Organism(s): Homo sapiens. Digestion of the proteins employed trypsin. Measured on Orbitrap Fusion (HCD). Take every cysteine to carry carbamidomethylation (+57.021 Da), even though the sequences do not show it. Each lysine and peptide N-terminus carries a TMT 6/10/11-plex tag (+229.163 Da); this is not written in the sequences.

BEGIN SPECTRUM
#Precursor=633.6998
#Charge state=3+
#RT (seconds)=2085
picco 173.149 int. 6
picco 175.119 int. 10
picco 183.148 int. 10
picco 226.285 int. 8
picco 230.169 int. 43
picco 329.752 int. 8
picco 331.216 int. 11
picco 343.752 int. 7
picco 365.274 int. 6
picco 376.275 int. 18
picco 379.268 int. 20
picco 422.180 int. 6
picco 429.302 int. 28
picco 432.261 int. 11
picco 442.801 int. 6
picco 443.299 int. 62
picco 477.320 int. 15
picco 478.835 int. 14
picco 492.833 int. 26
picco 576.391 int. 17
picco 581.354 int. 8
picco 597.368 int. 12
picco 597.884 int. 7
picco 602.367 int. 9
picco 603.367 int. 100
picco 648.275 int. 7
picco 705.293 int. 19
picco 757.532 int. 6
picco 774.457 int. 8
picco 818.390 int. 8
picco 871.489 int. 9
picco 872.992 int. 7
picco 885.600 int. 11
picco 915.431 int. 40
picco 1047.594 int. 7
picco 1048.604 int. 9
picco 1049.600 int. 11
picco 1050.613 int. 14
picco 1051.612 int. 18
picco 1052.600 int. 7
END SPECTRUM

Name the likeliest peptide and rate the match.
KVAQVPLGPECSR
Confidence: 99%

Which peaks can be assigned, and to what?
443.299: b4^2+
230.169: whole tag
915.431: y8
492.833: b5^2+
379.268: b3^2+
705.293: y6
885.600: b4
175.119: y1
818.390: y7
648.275: y5
343.752: b2^2+
422.180: y3
757.532: b3